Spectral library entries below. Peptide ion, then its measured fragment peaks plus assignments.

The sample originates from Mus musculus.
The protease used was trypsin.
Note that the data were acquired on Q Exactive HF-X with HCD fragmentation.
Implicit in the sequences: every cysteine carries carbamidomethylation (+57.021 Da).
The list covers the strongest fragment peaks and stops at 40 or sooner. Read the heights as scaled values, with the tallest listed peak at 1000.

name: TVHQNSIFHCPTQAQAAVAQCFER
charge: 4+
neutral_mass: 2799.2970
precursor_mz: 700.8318
mz: [101.072, 110.072, 120.081, 129.102, 136.076, 175.120, 200.104, 288.203, 303.918, 338.183, 422.204, 451.230, 511.574, 529.273, 541.254, 607.622, 611.261, 612.786, 644.319, 691.827, 702.827, 711.832, 720.341, 732.364, 739.319, 766.854, 767.361, 773.412, 773.913, 775.862, 810.356, 811.372, 811.885, 858.965, 875.410, 909.424, 910.930, 946.446, 980.460, 1051.499]
int: [300, 131, 179, 96, 171, 228, 227, 181, 115, 111, 122, 118, 117, 124, 203, 165, 306, 107, 109, 185, 159, 222, 120, 151, 461, 121, 127, 263, 610, 629, 1000, 745, 366, 249, 349, 550, 358, 269, 318, 227]
ann: ["imm. Q", "imm. H", "imm. F", null, null, "y1", "int QA", null, null, "b3", null, "y3", null, null, "b14+++", "b16+++", "y4", "b10++", null, null, "b12-H2O++", "b12++", null, null, "y5", "b13-H2O++", "b13-H2O++ M+1", null, null, "b13++", "y6", null, null, null, "b15++", "y7", "b16++", "b17++", "y8", "y9"]
Confidence: firm, 99%